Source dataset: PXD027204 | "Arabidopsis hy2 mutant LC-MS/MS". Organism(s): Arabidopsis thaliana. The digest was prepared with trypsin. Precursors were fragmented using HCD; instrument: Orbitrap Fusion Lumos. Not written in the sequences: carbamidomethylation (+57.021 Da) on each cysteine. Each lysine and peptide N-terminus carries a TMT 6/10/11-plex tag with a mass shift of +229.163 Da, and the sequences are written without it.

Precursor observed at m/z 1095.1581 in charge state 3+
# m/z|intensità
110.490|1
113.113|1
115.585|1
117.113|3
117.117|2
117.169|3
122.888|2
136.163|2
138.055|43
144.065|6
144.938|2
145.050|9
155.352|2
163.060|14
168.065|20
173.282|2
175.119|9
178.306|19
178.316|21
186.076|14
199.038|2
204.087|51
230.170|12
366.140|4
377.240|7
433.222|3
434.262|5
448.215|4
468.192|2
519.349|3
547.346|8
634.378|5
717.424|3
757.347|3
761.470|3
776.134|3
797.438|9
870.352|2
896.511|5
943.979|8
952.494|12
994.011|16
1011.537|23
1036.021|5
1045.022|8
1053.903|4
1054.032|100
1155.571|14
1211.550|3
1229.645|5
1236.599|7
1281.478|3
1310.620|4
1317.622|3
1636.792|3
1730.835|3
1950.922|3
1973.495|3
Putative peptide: FGLSYVDFAN[+1378.4757]ITGDR at M+1, probability 90%
Chemical formula: C136[13C]4H217N22[15N]O66 | Matched intensity: 69% | Cleavages seen: 10 of 14 | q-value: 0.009 | Measured neutral mass: 3282.452 Da (M+1 peak) | Residues the ladder does not order: F8-A9, N10-I11, T12-D14
Peak assignments: HexNAc fragment 138.055, HexNAc fragment 144.065, HexNAc-2H2O 168.065, y1 175.119, HexNAc-H2O 186.076, HexNAc 204.087, whole tag 230.170, HexHexNAc 366.140, b1 377.240, b2 434.262, y4 448.215, a3 519.349, b3 547.346, b4 634.378, b5 797.438, b6 896.511, Y0++ 952.494, b7 1011.537, Y1++ 1054.032, Y2++ 1155.571, b9 1229.645, Y3++ 1236.599, Y4++ 1317.622